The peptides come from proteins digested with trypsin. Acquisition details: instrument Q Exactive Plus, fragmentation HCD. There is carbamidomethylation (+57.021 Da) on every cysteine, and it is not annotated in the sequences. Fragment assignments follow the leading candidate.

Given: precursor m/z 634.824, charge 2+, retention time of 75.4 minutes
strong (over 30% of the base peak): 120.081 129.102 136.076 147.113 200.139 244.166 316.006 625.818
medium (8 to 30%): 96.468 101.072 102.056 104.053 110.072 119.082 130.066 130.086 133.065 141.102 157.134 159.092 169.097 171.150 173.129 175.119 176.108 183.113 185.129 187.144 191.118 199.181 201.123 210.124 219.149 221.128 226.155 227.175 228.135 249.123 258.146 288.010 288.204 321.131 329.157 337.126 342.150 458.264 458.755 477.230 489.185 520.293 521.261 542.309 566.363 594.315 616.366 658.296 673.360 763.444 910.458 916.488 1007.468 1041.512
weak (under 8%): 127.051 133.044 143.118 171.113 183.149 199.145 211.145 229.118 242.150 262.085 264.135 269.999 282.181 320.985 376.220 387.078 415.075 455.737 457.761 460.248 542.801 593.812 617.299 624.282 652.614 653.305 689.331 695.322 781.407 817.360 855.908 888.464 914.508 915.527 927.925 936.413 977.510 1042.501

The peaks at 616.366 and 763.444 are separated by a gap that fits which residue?
Spacing 147.078 -> phenylalanine (F), residue mass 147.068.

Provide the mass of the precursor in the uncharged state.
1267.633 Da [(m/z − 1.00728) × 2].

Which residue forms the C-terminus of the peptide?
The residue is lysine (K).

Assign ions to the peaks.
147.11  y1+
244.17  y2+
616.37  y6+
763.44  y7+
455.74  y8++
1041.51  y9+
521.26  y9++
228.14  b2+
129.10  y1-H2O+
130.09  y1-NH3+
226.16  y2-H2O+
977.51  y9-CH4SO+
210.12  b2-H2O+
342.15  b3-NH3+
489.19  b4-NH3+
1007.47  b9-H2O+
101.07  a1+
200.14  a2+
625.82  p-H2O++
104.05  imm. M
120.08  imm. F

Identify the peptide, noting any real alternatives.
QVMM[Oxidation]FSATLPK
Posterior probability: 0.99

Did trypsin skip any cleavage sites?
There are none.

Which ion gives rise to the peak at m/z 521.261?
m/z 521.261 represents y9++, namely the last 9 residues (MMFSATLPK), charge 2+.

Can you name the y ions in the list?
y1, y2, y6, y7, y8 and y9.